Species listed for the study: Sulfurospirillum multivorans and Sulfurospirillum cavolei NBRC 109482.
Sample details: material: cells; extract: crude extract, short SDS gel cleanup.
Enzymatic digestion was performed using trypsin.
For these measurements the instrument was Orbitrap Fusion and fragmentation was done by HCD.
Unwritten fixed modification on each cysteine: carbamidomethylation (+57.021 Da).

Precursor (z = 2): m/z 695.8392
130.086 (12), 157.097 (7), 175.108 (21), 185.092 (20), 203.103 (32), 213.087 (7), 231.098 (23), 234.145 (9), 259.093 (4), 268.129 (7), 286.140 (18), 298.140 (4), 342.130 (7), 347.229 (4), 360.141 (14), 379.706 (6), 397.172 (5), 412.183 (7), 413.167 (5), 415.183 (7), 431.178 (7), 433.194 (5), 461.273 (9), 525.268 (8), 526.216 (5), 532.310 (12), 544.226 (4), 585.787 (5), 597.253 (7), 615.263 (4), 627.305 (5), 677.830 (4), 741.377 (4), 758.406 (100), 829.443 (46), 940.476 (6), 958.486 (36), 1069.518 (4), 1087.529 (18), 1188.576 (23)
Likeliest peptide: TTTEEAPEANLSK
Assignment confidence: 99%
Other candidates: none found
Formula: C57H95N15O25
Precursor mass error: +1.1 ppm
Explained intensity: 91%
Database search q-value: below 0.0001
Protein's organism: Sulfurospirillum multivorans
Observed mass: 1389.664 Da
Stretches of unproven order: P7-E8, S12-K13
Annotated peaks: 130.086 (y1-NH3); 175.108 (a2); 185.092 (b2-H2O); 203.103 (b2); 213.087 (internal TE-H2O); 231.098 (internal TE); 234.145 (y2); 259.093 (internal EE); 286.140 (b3-H2O); 298.140 (internal EAP); 342.130 (internal TEE-H2O); 347.229 (y3); 360.141 (internal TEE); 379.706 (y7++); 412.183 (internal PEAN); 415.183 (b4-H2O); 431.178 (internal TEEA); 433.194 (b4); 461.273 (y4); 525.268 (internal PEANL); 532.310 (y5); 544.226 (b5-H2O); 585.787 (y11-H2O++); 615.263 (b6-H2O); 741.377 (y7-NH3); 758.406 (y7); 829.443 (y8); 940.476 (y9-H2O); 958.486 (y9); 1069.518 (y10-H2O); 1087.529 (y10); 1188.576 (y11)